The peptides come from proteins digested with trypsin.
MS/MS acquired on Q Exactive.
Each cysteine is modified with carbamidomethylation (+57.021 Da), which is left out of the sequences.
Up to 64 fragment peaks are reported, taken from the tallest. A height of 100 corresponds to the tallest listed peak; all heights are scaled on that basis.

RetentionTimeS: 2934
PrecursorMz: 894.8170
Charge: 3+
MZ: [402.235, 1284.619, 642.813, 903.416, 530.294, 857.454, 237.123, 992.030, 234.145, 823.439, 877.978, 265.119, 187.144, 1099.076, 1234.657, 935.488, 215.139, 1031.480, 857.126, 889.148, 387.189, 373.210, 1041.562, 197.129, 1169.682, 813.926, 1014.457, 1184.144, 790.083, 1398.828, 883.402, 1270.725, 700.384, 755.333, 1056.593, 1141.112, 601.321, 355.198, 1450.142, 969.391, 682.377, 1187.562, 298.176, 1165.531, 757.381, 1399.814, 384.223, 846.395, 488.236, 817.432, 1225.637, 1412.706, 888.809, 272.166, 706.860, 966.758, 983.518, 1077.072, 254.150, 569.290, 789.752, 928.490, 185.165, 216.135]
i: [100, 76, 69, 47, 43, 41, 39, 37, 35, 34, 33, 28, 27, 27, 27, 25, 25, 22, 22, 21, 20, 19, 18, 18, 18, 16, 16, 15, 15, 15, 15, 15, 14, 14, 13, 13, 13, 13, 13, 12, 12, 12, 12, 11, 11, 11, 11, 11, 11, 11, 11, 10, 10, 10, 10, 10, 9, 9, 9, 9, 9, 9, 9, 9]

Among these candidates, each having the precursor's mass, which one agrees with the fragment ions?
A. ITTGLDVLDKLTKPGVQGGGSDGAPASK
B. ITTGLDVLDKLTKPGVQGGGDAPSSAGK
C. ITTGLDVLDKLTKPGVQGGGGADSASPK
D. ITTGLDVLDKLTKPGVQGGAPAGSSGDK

Candidate A: ITTGLDVLDKLTKPGVQGGGSDGAPASK. Matches (b and y ions) = 30 for A, 26 for B, 28 for C and 26 for D.

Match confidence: 0.99
Identified fragments: a2 (187.14); b2-H2O (197.13); b2 (215.14); y2-H2O (216.14); y2 (234.15); int. PGV (254.15); b3-H2O (298.18); b4-H2O (355.20); b4 (373.21); y4-H2O (384.22); int. TGLD (387.19); y4 (402.24); y6 (530.29); b6 (601.32); y15++ (642.81); b7-H2O (682.38); b7 (700.38); y16++ (706.86); y17++ (757.38); y25+++ (789.75); y25+++ iso1 (790.08); y18++ (813.93); y26+++ (823.44); y10 (846.40); y27+++ (857.13); y27+++ iso1 (857.45); y19++ (877.98); prec-H2O+++ (888.81); prec-NH3+++ (889.15); y11 (903.42); b9 (928.49); y20++ (935.49); y21-NH3++ (983.52); y21++ (992.03); y12-NH3 (1014.46); y12 (1031.48); y22++ (1041.56); b10 (1056.59); b22++ (1077.07); y23++ (1099.08); b24++ (1141.11); b11 (1169.68); y14 (1187.56); y26-H2O++ (1225.64); y26++ (1234.66); b12 (1270.73); y15 (1284.62); b13 (1398.83); y16 (1412.71)